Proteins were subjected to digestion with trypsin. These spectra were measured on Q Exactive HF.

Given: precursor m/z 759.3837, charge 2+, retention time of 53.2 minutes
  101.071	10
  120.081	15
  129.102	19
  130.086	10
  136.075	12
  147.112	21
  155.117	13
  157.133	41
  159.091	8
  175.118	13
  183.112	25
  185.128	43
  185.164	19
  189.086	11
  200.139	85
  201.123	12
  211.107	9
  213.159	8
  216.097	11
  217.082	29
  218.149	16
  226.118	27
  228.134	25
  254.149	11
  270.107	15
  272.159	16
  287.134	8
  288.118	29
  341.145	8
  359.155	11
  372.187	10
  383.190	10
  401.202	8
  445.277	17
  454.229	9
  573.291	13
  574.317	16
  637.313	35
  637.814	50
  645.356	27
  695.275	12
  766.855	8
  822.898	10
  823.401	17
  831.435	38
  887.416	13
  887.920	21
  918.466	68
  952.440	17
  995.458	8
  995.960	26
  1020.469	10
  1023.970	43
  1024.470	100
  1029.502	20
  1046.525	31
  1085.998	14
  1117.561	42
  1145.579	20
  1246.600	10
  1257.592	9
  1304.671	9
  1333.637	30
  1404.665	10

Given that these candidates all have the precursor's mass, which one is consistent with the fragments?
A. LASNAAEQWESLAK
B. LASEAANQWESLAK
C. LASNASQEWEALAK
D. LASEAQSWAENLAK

LASEAQSWAENLAK, listed as D.

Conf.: almost certain, 99%
Peak annotations: 200.139 (y2-H2O+); 918.466 (y8+); 185.128 (b2+); 1117.561 (y10+); 157.133 (a2+); 831.435 (y7+); 1046.525 (y9+); 1333.637 (y12+); 288.118 (int. ASE); 645.356 (y6+); 147.112 (y1+); 1029.502 (y9-NH3+); 129.102 (y1-H2O+); 445.277 (y4+); 272.159 (b3+); 574.317 (y5+); 218.149 (y2+); 270.107 (int. ASE-H2O); 201.123 (y2-NH3+); 254.149 (b3-H2O+); 359.155 (int. ASEA); 101.071 (imm(Q)); 1404.665 (y13+); 383.190 (b4-H2O+); 1246.600 (y11+); 130.086 (y1-NH3+); 454.229 (b5-H2O+); 287.134 (int. AQS); 159.091 (imm(W)); 401.202 (b4+)